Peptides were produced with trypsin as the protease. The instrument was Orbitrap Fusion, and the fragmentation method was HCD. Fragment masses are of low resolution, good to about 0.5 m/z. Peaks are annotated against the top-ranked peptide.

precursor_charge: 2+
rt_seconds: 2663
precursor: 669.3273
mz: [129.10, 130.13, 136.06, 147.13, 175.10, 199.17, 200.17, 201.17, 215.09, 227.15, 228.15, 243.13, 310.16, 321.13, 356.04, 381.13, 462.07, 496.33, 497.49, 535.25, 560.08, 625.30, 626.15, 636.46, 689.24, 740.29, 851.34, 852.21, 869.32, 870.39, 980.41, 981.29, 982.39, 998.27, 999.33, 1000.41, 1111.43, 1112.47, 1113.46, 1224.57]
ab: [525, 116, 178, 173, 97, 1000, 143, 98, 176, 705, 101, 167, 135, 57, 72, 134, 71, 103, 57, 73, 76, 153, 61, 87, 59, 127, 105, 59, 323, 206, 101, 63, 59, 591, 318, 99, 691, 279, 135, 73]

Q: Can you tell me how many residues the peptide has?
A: 11 residues long.

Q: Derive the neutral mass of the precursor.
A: From (m/z − 1.00728) × 2 we get 1336.640 Da.

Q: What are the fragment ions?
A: [(147.13, "y1 +K"), (310.16, "y2 +Y"), (381.13, "y3 +A"), (496.33, "y4 +D"), (625.30, "y5 +E"), (740.29, "y6 +D"), (869.32, "y7 +E"), (998.27, "y8 +E"), (1111.43, "y9 +I"), (1224.57, "y10 +L"), (227.15, "b2 +LL"), (129.10, "y1-H2O"), (851.34, "y7-H2O"), (980.41, "y8-H2O"), (199.17, "a2"), (136.06, "imm(Y)"), (626.15, "y5 iso1"), (852.21, "y7-H2O iso1"), (870.39, "y7 iso1"), (999.33, "y8 iso1"), (1112.47, "y9 iso1")]

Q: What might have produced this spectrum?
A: LLIEEDEDAYK (high, 99%)

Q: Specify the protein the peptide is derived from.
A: 60S ribosomal protein L5-B (rpl5.L, Q8AVI7), residues 210 to 220.

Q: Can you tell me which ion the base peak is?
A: The ion observed at m/z 199.17 is a2. It represents the first 2 residues (LL), charge 1+, minus CO.

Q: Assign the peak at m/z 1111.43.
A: m/z 1111.43 is assigned as y9, that is, the last 9 residues (IEEDEDAYK), charge 1+.